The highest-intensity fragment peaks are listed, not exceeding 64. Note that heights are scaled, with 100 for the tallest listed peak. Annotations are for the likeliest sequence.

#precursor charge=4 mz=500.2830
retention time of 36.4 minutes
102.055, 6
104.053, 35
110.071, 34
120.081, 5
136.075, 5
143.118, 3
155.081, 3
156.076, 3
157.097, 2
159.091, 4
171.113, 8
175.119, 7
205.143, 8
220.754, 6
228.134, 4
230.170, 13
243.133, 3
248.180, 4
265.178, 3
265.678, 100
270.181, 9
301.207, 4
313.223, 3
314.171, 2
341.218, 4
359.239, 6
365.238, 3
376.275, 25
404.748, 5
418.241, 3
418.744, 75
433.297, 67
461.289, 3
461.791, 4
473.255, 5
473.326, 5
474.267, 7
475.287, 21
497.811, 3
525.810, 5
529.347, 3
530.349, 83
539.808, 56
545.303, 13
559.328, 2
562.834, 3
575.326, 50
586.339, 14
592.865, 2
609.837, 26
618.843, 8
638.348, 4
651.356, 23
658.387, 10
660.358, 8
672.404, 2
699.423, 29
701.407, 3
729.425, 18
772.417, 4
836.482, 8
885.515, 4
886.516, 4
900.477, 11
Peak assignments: y1 at 376.275; y2 at 433.297; y3 at 530.349; y3^2 at 265.678; b3 at 473.255; b4 at 586.339; b5 at 699.423; b6 at 836.482; b6^2 at 418.744; b7^2 at 475.287; b8^2 at 539.808; b9^2 at 575.326; b10^2 at 618.843; b10-18^2 at 609.837; b11-18^2 at 660.358; internal PG at 155.081; internal EI at 243.133; internal IEA at 314.171; imm. E at 102.055; imm. M at 104.053; imm. H at 110.071; intact tag at 230.170
Sequence: [TMT6plex]-GGEILHIEASTMPGK[TMT6plex] - 99%
Modifications: a TMT 6/10/11-plex tag on the N-terminus and a TMT 6/10/11-plex tag on K15; Formula: C82[13C]8H150N20[15N]2O26S; Error: +0.4 ppm; Share of listed intensity explained: 74%; Bonds covered: 11 of 14; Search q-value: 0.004; Residues whose order the peaks leave open: G1-E3, T11-M12

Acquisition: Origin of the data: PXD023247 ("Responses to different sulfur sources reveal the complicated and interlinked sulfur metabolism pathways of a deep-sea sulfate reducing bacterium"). Organism: Oceanidesulfovibrio marinus. The digesting enzyme was trypsin. Instrument: Q Exactive Plus, HCD.